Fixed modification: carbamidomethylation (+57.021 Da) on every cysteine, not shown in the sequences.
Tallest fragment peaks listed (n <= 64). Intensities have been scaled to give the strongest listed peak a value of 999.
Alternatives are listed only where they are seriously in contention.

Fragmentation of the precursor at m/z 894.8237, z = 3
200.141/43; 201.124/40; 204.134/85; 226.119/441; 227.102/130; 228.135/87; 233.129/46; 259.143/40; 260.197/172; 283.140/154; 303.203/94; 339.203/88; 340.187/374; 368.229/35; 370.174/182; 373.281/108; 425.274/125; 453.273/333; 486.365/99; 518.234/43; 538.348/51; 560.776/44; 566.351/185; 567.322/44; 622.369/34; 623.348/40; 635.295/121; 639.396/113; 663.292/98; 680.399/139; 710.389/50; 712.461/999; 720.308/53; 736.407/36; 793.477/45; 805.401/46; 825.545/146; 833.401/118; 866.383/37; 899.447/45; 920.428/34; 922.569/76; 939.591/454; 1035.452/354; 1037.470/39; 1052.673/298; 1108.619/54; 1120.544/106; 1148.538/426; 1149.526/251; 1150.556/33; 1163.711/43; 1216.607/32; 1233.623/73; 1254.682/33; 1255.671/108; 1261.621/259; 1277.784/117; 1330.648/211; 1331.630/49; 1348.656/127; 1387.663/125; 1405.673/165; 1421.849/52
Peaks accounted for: y6 = 712.461 | y8 = 939.591 | internal-PQ = 226.119 | b10 = 1148.538 | internal-IPE = 340.187 | b9 = 1035.452 | internal-IPEL = 453.273 | y9 = 1052.673 | b11 = 1261.621 | b12-H2O = 1330.648 | internal-SGPQ = 370.174 | y2 = 260.197 | b13 = 1405.673 | internal-GPQ = 283.140 | y7 = 825.545 | internal-PE = 227.102 | b12 = 1348.656 | b13-H2O = 1387.663 | a5 = 635.295 | b7 = 833.401 | y11 = 1277.784 | y11 2+ = 639.396 | y3 = 373.281 | a10 = 1120.544 | y4 = 486.365 | b5 = 663.292 | internal-PQI = 339.203 | internal-IN = 228.135 | y8-NH3 = 922.569 | a11 = 1233.623 | b6 = 720.308 | y13 = 1421.849 | b12-NH3 = 1331.630 | a7 = 805.401 | internal-IN-CO = 200.141 | y10-NH3 = 1163.711 | b9 2+ = 518.234 | internal-LS = 201.124 | b8 = 920.428
Ranked matches:
  YTNFHGLSDLLSGPQINIPELIIK | very high
Mods: none | Formula: C124H196N30O36 | Precursor mass error: +2.4 ppm | Backbone bonds with an ion: 16 of 23 | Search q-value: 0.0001 | Protein: Uncharacterized protein (DPMN_057005, A0A9D4CVF5) | Protein's organism: Dreissena polymorpha | Stretches of unproven order: Y1-H5, P14-Q15, P19-E20, I23-K24

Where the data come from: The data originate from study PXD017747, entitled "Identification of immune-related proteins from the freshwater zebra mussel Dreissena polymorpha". Material from Dreissena polymorpha was analysed. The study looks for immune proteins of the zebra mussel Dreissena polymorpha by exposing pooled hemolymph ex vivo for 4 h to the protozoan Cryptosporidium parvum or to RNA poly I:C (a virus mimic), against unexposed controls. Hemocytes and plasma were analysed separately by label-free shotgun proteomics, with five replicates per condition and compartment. Proteins were subjected to digestion with trypsin. Run on Q Exactive HF.